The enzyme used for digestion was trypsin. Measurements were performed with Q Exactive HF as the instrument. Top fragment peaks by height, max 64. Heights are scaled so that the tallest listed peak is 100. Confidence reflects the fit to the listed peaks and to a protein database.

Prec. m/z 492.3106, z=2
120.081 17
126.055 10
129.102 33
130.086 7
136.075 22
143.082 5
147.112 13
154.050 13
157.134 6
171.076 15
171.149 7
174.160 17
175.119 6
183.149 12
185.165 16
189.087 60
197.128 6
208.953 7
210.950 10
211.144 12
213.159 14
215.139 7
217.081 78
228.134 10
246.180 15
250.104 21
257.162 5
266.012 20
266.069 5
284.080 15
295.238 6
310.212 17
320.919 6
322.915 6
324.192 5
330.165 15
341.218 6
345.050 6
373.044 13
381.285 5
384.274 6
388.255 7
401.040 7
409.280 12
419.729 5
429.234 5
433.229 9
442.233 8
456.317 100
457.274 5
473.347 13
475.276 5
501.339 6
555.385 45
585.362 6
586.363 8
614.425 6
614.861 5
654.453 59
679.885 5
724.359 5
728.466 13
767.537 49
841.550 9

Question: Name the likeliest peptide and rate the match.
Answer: SEIVVPIVK
Match probability: 99%
Alternatives: none in contention

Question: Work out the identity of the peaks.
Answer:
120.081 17 ?
126.055 10 ?
129.102 33 y1-H2O+
130.086 7 y1-NH3+
136.075 22 ?
143.082 5 ?
147.112 13 y1+
154.050 13 ?
157.134 6 ?
171.076 15 ?
171.149 7 ?
174.160 17 ?
175.119 6 ?
183.149 12 PI-CO internal
185.165 16 IV-CO internal
189.087 60 a2+
197.128 6 VP internal
208.953 7 ?
210.950 10 ?
211.144 12 PI internal
213.159 14 IV internal
215.139 7 ?
217.081 78 b2+
228.134 10 ?
246.180 15 y2+
250.104 21 ?
257.162 5 ?
266.012 20 ?
266.069 5 ?
284.080 15 ?
295.238 6 ?
310.212 17 VPI internal
320.919 6 ?
322.915 6 ?
324.192 5 ?
330.165 15 b3+
341.218 6 ?
345.050 6 ?
373.044 13 ?
381.285 5 ?
384.274 6 y7++
388.255 7 ?
401.040 7 ?
409.280 12 IVVP internal
419.729 5 ?
429.234 5 b4+
433.229 9 ?
442.233 8 ?
456.317 100 y4+
457.274 5 ?
473.347 13 ?
475.276 5 ?
501.339 6 ?
555.385 45 y5+
585.362 6 ?
586.363 8 ?
614.425 6 ?
614.861 5 ?
654.453 59 y6+
679.885 5 ?
724.359 5 ?
728.466 13 ?
767.537 49 y7+
841.550 9 ?
Probably co-isolated: AALNILIQK (2+, m/z 492.32): 143.082 (b2+), 388.255 (y3+), 501.339 (y4+), 614.425 (y5+), 728.466 (y6+), 841.550 (y7+)